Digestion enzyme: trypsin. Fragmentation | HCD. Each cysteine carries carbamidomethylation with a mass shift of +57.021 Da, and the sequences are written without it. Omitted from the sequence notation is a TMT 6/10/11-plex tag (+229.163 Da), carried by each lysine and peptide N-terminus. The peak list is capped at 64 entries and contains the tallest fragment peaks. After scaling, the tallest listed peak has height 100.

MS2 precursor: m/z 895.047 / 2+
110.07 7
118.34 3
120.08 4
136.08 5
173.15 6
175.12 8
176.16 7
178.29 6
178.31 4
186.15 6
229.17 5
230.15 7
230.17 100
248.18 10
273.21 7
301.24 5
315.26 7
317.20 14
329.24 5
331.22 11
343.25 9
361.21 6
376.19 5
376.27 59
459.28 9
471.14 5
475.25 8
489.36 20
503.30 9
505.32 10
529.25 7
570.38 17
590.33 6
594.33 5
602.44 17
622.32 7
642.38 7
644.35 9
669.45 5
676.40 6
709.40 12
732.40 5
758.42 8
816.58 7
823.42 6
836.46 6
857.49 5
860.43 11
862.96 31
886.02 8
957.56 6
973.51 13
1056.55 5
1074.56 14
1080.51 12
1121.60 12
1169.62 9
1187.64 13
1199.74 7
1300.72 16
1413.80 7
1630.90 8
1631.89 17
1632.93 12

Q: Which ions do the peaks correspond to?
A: y1 +K = 376.27 | y2 +L = 489.36 | y3 +L = 602.44 | y5 +TL = 816.58 | b1 +T = 331.22 | b2 +Q = 459.28 | b4 +GQ = 644.35 | b6 +SE = 860.43 | b7 +L = 973.51 | b8 +T = 1074.56 | b9 +L = 1187.64 | b10 +L = 1300.72 | b11 +L = 1413.80 | b8-H2O = 1056.55 | b9-H2O = 1169.62 | intact tag = 230.17

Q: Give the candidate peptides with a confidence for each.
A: TQGQSELTLLLK
Est. probability: 99%

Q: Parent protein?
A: eIF5-mimic protein 2 (BZW1, Q7L1Q6, Homo sapiens), residues 333 to 344; the same sequence is also encoded elsewhere (other genes: 1).

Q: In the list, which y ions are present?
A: y1, y2, y3 and y5.